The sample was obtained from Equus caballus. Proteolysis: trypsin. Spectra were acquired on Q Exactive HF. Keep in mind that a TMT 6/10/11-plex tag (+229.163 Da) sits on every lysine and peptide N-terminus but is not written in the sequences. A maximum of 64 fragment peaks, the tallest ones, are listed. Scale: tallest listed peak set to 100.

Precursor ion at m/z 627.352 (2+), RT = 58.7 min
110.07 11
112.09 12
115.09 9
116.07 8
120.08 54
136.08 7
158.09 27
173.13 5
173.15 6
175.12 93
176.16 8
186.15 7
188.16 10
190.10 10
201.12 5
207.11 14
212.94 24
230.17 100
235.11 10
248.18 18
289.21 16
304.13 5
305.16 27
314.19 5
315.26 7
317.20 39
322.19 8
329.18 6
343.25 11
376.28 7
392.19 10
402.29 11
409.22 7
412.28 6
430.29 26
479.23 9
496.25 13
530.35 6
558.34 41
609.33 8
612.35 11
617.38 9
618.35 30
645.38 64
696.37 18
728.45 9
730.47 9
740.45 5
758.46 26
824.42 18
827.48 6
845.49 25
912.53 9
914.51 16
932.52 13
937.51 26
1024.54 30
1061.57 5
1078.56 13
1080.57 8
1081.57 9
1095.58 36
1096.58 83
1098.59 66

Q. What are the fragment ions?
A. imm R-NH3 (112.09) | imm F (120.08) | y1-NH3 (158.09) | SI-CO internal (173.13) | y1 (175.12) | SI internal (201.12) | SF-CO internal (207.11) | intact tag (230.17) | SF internal (235.11) | a1 (289.21) | y2-NH3 (305.16) | b1 (317.20) | y2 (322.19) | LQS internal (329.18) | y3-NH3 (392.19) | a2 (402.29) | y3 (409.22) | b2-H2O (412.28) | b2 (430.29) | y4-NH3 (479.23) | y4 (496.25) | a3 (530.35) | b3 (558.34) | y5 (609.33) | a4 (617.38) | precursor-H2O++ (618.35) | b4 (645.38) | y6 (696.37) | a5 (730.47) | b5-H2O (740.45) | b5 (758.46) | y7 (824.42) | b6-H2O (827.48) | b6 (845.49) | b7-H2O (914.51) | b7 (932.52) | y8 (937.51) | b8-H2O (1061.57)

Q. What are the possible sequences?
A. SLQSISSFR
Certainty: firm, 99%

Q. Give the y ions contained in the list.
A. y1, y2, y3, y4, y5, y6, y7 and y8.

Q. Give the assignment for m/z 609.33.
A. mz=609.33; ion=y5; description=the last 5 residues (ISSFR), charge 1+

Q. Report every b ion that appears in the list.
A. b1, b2, b3, b4, b5, b6 and b7.